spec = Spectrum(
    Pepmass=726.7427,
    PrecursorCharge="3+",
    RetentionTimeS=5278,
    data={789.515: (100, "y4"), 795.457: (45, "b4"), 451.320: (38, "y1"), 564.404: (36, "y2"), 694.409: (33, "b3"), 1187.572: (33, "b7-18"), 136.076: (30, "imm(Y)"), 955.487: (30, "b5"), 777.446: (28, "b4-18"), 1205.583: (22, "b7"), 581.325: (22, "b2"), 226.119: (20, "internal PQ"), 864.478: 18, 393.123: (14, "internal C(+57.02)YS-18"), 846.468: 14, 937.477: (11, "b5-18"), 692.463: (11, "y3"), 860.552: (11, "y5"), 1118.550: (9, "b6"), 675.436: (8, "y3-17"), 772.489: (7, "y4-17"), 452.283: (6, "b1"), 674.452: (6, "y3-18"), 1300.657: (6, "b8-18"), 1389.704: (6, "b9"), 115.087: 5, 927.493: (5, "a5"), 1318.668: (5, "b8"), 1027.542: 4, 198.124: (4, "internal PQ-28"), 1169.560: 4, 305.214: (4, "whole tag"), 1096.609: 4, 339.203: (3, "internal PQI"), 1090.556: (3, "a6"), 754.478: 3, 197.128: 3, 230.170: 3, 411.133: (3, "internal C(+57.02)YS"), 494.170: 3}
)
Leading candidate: (+304.21)-FELTC(+57.02)YSLAPQIK(+304.21)
Confidence: very high, 99%
Close rivals: none found
Modifications: a TMTpro tag on the N-terminus, carbamidomethylation on C5 and a TMTpro tag on K13
Formula: C88[13C]14H162N18[15N]4O27S
Theoretical neutral mass: 2177.2052 Da
Cleavages seen: 12 of 12
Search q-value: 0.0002
Protein's organism: Rattus norvegicus
Neutral mass: 2177.206 Da
Order not fixed by the main ion series: none

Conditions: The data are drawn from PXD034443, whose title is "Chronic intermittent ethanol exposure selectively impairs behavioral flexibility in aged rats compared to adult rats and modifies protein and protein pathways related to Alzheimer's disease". The sample was taken from Rattus norvegicus. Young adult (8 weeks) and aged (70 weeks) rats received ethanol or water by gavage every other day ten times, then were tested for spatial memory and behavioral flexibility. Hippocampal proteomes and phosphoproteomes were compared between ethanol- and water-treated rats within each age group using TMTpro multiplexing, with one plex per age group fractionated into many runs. Protease: trypsin. The instrument used was Q Exactive HF.